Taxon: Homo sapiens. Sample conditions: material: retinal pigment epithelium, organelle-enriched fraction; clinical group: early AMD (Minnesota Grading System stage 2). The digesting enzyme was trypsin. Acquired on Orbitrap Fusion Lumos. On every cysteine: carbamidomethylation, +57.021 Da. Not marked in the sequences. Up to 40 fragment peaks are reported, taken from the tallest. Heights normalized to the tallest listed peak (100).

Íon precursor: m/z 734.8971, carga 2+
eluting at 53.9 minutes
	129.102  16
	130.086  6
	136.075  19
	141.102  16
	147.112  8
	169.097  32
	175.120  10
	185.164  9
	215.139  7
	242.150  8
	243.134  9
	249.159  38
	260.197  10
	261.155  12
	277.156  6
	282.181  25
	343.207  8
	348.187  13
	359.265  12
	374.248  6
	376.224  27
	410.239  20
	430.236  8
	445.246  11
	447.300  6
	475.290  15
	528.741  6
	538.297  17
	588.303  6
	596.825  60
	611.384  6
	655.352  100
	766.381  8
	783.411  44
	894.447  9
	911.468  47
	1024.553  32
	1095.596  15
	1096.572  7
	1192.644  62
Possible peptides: {"YLPALQQPQSPAR": 0.99}
Mods: none
Calculated mass: 1467.7834 Da
Error: -2.6 ppm
Share of listed intensity explained: 78%
Bond coverage: 9 of 12
Species: Homo sapiens
Measured neutral mass: 1467.780 Da
Order not fixed by the main ion series: Y1-L2, P8-Q9, P11-A12
Fragment ions: 136.075 (immonium Y) | 141.102 (PA-CO internal) | 169.097 (PA internal) | 175.120 (y1) | 242.150 (LQ internal) | 249.159 (a2) | 277.156 (b2) | 282.181 (LPA internal) | 343.207 (y3) | 410.239 (PALQ internal) | 430.236 (y4) | 445.246 (b4) | 538.297 (PALQQ internal) | 588.303 (y11-NH3++) | 596.825 (y11++) | 655.352 (y6) | 766.381 (y7-NH3) | 783.411 (y7) | 894.447 (y8-NH3) | 911.468 (y8) | 1024.553 (y9) | 1095.596 (y10) | 1192.644 (y11)